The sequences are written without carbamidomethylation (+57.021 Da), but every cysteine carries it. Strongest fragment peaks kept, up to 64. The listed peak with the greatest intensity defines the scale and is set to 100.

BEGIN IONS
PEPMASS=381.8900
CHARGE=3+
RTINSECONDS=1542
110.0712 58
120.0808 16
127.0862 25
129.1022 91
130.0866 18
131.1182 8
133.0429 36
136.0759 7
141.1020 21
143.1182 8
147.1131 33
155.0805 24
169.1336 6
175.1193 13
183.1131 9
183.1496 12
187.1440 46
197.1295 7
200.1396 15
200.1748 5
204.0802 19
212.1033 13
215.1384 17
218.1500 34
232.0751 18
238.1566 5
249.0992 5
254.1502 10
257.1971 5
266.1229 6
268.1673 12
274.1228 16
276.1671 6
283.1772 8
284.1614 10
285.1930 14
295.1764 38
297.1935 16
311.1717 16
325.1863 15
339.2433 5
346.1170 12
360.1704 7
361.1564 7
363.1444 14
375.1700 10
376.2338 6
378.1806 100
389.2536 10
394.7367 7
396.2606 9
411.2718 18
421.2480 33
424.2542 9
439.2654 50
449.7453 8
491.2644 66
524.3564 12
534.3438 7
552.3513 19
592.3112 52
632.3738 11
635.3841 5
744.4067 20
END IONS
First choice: KVGPGLTLCAK
Reliability: 99%
Alternative assignments: none in contention
Precursor error: +0.0 ppm
Intensity explained: 71%
Organism: Homo sapiens
Specificity: one end was not made by the enzyme
Order not fixed by the main ion series: K1-G3, P4-G5
Interpreted peaks: GP-CO internal (127.0862), y_1-H2O (129.1022), y_1-NH3 (130.0866), Imm-C(cam) (133.0429), y_1 (147.1131), GP internal (155.0805), b_4-NH3++ (183.1131), LT-CO internal (187.1440), LT-H2O internal (197.1295), y_2-H2O (200.1396), a_2 (200.1748), CA-CO internal (204.0802), GPG internal (212.1033), LT internal (215.1384), y_2 (218.1500), CA internal (232.0751), VGP internal (254.1502), a_3 (257.1971), b_3-NH3 (268.1673), LC internal (274.1228), b_3 (285.1930), VGPG internal (311.1717), GPGL internal (325.1863), y_3-H2O (360.1704), y_3-NH3 (361.1564), TLC internal (375.1700), y_3 (378.1806), a_5 (411.2718), b_5 (439.2654), y_9-H2O++ (449.7453), y_4 (491.2644), a_6 (524.3564), b_6-H2O (534.3438), b_6 (552.3513), y_5 (592.3112), b_7-H2O (635.3841), y_7-H2O (744.4067)

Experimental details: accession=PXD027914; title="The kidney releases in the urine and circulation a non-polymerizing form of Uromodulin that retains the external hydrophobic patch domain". Derived from Homo sapiens. Conditions of this sample: material: urine; method: Orbitrap Exploris 480, FAIMS 3 compensation voltages, 180 min gradient. Digestion protease: trypsin. Method used for fragmentation: HCD.